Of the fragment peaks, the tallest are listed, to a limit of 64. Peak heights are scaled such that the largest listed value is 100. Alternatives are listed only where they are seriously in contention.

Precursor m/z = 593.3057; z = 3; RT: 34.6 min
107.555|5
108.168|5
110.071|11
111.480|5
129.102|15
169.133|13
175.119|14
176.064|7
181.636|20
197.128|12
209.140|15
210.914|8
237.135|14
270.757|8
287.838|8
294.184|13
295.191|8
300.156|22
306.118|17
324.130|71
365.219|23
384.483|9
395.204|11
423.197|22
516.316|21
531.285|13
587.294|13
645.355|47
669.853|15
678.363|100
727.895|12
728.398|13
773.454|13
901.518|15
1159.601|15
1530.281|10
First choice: ADHVPVEEQKEVIER [99%]
Modified residues: none
Molecular formula: C76H124N22O27
Theoretical neutral mass: 1776.9006 Da
Precursor mass error: -3.0 ppm
Share of listed intensity explained: 74%
Cleavages seen: 9 of 14
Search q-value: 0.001
Precursor neutral mass: 1776.895 Da
Stretches of unproven order: A1-D2, P5-V6, V12-E14
Peak labels: 678.363 (y11++) | 324.130 (b3) | 645.355 (y5) | 423.197 (b4) | 516.316 (y4) | 306.118 (b3-H2O) | 669.853 (y11-NH3++) | 209.140 (internal-HV-CO) | 901.518 (y7) | 1159.601 (y9) | 237.135 (internal-HV) | 175.119 (y1) | 531.285 (y13+++) | 169.133 (internal-VP-CO) | 587.294 (prec-H2O+++) | 728.398 (y12++ isotope) | 773.454 (y6) | 727.895 (y12++) | 197.128 (internal-VP) | 395.204 (a4) | 110.071 (immonium H)

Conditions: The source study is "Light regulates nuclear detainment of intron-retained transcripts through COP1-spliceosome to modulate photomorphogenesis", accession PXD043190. The sample material stems from Arabidopsis thaliana. The sample: genotype: DCS1 overexpression (YFP tag); treatment: immunoprecipitation bait DCS1 (YFP tag). Protein cleavage by trypsin. Spectra from Orbitrap Fusion, fragmentation method HCD.